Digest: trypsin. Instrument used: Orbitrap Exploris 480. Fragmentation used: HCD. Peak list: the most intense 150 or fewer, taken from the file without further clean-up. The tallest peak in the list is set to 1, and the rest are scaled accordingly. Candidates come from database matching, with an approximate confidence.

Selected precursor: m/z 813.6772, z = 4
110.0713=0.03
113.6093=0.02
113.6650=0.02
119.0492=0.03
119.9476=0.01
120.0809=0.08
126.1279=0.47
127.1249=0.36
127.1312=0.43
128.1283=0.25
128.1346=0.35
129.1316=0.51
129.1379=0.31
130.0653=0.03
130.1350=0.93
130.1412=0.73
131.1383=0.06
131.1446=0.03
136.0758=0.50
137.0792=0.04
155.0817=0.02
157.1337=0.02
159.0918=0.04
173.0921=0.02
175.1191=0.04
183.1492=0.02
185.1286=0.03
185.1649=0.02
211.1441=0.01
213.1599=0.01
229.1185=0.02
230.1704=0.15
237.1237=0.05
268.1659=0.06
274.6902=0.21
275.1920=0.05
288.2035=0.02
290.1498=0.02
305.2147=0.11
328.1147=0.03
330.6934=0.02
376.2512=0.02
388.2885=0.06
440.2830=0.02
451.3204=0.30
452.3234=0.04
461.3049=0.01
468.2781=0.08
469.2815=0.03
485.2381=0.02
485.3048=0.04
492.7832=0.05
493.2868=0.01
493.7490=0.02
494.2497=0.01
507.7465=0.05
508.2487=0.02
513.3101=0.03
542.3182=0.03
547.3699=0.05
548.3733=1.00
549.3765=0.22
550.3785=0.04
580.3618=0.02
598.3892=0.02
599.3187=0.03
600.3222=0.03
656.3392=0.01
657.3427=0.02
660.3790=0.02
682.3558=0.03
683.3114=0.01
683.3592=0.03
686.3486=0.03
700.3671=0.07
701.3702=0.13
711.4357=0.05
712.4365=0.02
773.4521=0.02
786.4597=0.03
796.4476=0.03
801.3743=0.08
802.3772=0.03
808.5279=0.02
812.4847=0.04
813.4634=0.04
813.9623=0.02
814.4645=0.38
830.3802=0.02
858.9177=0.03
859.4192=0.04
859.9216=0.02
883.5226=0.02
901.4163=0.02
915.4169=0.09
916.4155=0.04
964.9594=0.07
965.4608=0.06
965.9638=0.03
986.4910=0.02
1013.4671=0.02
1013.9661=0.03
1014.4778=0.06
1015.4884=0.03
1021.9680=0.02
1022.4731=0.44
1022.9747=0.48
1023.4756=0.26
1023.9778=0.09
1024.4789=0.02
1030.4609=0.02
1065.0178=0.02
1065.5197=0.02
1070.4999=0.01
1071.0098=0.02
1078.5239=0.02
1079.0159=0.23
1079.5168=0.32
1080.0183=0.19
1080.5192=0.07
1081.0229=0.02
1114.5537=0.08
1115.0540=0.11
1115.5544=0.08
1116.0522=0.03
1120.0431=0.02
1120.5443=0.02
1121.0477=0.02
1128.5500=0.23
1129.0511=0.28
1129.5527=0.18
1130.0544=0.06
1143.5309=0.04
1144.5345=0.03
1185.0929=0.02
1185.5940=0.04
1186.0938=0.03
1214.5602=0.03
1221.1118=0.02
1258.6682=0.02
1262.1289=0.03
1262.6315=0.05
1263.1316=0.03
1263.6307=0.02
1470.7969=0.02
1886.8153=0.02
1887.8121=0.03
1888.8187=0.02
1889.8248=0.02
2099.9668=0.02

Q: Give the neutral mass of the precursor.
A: The m/z less the proton mass (1.00728), all multiplied by 4, is 3250.680 Da.

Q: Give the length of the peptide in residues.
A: The peptide has 22 residues.

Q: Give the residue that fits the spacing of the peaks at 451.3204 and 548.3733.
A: The match is proline (P): gap 97.0529, residue mass 97.0528.

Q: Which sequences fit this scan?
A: (+304.21)-YW(+31.99)DNVEAFQARPDDLVIATYPK(+304.21) (90%)

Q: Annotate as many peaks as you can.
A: 451.3204 is y1 | 548.3733 is y2 | 274.6902 is y2++ | 711.4357 is y3 | 883.5226 is y5 | 468.2781 is b1 | 686.3486 is b2 | 801.3743 is b3 | 915.4169 is b4 | 1014.4778 is b5 | 1143.5309 is b6 | 1214.5602 is b7 | 858.9177 is b11++ | 964.9594 is b13++ | 1022.4731 is b14++ | 1079.0159 is b15++ | 1128.5500 is b16++ | 1185.0929 is b17++ | 1013.4671 is b14-H2O++ | 1013.9661 is b14-NH3++ | 1070.4999 is b15-NH3++ | 1120.0431 is b16-NH3++ | 1262.1289 is b19-H2O++ | 440.2830 is a1 | 986.4910 is a5 | 155.0817 is internal AT-H2O | 157.1337 is internal IA-CO | 173.0921 is internal AT | 185.1286 is internal IA | 185.1649 is internal LV-CO | 213.1599 is internal LV | 229.1185 is internal VE | 328.1147 is internal PDD | 120.0809 is F immonium | 136.0758 is Y immonium | 159.0918 is W immonium | 305.2147 is tag ion | 126.1279 is reporter ion | 127.1249 is reporter ion | 127.1312 is reporter ion | 128.1283 is reporter ion | 128.1346 is reporter ion | 129.1316 is reporter ion | 129.1379 is reporter ion | 130.1350 is reporter ion | 130.1412 is reporter ion | 131.1383 is reporter ion | 131.1446 is reporter ion | 137.0792 is Y immonium isotope | 275.1920 is y2++ isotope | 452.3234 is y1 isotope | 469.2815 is b1 isotope | 549.3765 is y2 isotope | 550.3785 is y2 2nd isotope | 712.4365 is y3 isotope | 802.3772 is b3 isotope | 859.4192 is b11++ isotope | 859.9216 is b11++ 2nd isotope | 916.4155 is b4 isotope | 965.4608 is b13++ isotope | 965.9638 is b13++ 2nd isotope | 1015.4884 is b5 isotope | 1022.9747 is b14++ isotope | 1023.4756 is b14++ 2nd isotope | 1023.9778 is b14++ 3rd isotope | 1071.0098 is b15-NH3++ isotope | 1079.5168 is b15++ isotope | 1080.0183 is b15++ 2nd isotope | 1080.5192 is b15++ 3rd isotope | 1120.5443 is b16-NH3++ isotope | 1121.0477 is b16-NH3++ 2nd isotope | 1129.0511 is b16++ isotope | 1129.5527 is b16++ 2nd isotope | 1130.0544 is b16++ 3rd isotope | 1144.5345 is b6 isotope | 1185.5940 is b17++ isotope | 1186.0938 is b17++ 2nd isotope | 1262.6315 is b19-H2O++ isotope | 1263.1316 is b19-H2O++ 2nd isotope | 1263.6307 is b19-H2O++ 3rd isotope

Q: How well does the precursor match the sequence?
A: Theory gives m/z 813.6772; the error is then 0.0 ppm.